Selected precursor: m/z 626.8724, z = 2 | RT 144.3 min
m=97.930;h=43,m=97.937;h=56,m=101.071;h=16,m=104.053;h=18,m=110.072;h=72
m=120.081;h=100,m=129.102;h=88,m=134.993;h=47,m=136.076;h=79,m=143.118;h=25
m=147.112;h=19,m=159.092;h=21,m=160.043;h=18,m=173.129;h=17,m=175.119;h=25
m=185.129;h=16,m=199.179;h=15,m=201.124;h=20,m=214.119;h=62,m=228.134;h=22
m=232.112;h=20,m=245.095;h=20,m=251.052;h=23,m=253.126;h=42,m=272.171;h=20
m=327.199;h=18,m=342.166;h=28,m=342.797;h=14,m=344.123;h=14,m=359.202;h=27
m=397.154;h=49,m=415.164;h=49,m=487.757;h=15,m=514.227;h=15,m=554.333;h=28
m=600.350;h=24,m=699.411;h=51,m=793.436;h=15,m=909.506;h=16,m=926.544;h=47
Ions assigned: imm Q = 101.07, y1 = 175.12, b2 = 214.12, y2 = 272.17, b3 = 327.20, y3 = 359.20, b5 = 554.33, y5 = 600.35, y6 = 699.41, y8-NH3 = 909.51, y8 = 926.54
Leading candidate: (+43.01)-GILNLVQISPR
Chance of being right: 0.85
Also possible: another sequence or form, 0.15
Monoisotopic mass: 1251.7299 Da; Share of listed intensity explained: 25%; Bond coverage: 7 of 10; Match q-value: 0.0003; From protein: Vitellogenin (NEMVEDRAFT_v1g205229, A7S177); Protein's organism: Nematostella vectensis; Precursor neutral mass: 1251.730 Da

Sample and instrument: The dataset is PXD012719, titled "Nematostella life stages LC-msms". The sample is from Nematostella vectensis. enzyme=trypsin. Acquisition: HCD on Q Exactive.